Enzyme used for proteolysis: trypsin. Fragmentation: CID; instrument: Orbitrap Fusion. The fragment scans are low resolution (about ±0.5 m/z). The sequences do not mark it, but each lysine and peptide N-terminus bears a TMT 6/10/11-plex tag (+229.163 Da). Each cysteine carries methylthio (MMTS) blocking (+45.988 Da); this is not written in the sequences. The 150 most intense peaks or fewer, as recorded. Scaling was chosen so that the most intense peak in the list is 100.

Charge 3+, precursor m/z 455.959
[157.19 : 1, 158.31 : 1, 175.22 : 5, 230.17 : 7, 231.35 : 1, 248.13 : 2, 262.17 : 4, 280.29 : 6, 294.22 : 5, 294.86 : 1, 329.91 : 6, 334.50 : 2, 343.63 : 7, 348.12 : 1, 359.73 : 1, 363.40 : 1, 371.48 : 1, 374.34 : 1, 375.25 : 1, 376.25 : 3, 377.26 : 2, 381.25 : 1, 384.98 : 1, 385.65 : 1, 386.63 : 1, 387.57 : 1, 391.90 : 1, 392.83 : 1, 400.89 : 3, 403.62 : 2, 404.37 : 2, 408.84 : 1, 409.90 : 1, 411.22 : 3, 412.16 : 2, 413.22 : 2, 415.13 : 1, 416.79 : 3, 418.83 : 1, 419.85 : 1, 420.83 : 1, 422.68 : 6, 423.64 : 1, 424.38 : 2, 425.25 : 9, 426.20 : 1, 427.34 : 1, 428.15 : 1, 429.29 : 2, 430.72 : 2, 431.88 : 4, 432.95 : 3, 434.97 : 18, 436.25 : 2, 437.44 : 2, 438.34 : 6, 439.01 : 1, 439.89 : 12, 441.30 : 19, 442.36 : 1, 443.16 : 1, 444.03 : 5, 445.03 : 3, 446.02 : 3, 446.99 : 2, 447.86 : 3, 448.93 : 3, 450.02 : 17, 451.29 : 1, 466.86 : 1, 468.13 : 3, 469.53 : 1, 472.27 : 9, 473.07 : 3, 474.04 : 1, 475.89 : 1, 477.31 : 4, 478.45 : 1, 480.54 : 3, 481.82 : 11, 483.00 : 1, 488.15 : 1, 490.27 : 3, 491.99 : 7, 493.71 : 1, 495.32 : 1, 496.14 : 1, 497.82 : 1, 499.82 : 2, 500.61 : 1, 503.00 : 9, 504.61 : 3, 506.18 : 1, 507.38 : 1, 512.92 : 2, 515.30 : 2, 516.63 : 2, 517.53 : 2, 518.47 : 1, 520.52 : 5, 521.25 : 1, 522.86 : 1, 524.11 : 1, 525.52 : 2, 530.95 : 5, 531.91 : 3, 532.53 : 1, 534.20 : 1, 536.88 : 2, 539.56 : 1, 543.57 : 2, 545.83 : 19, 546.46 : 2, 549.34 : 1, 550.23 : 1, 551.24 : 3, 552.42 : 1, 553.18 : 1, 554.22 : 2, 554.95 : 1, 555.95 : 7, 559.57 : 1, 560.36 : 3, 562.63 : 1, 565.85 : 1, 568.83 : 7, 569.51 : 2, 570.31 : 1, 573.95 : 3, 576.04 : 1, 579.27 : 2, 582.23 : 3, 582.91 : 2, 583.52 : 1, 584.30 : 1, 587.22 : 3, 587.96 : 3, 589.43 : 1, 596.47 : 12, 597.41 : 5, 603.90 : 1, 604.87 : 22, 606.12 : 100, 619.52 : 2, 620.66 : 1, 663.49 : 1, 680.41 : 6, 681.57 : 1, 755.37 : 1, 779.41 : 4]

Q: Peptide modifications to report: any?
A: The answer is no.

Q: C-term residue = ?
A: That is arginine (R).

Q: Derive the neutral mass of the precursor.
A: It comes to 1364.855 Da, via (m/z − 1.00728) × 3.

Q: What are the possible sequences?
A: KVYIQTR - 0.95

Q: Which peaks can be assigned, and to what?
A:
| m/z | ion |
|---|---|
| 175.22 | y1 |
| 404.37 | y3 |
| 425.25 | b3 2+ |
| 450.02 | precursor-H2O 3+ |
| 481.82 | b4 2+ |
| 545.83 | b5 2+ |
| 596.47 | b6 2+ |
| 680.41 | y5 |
| 681.57 | y5 isotope |
| 779.41 | y6 |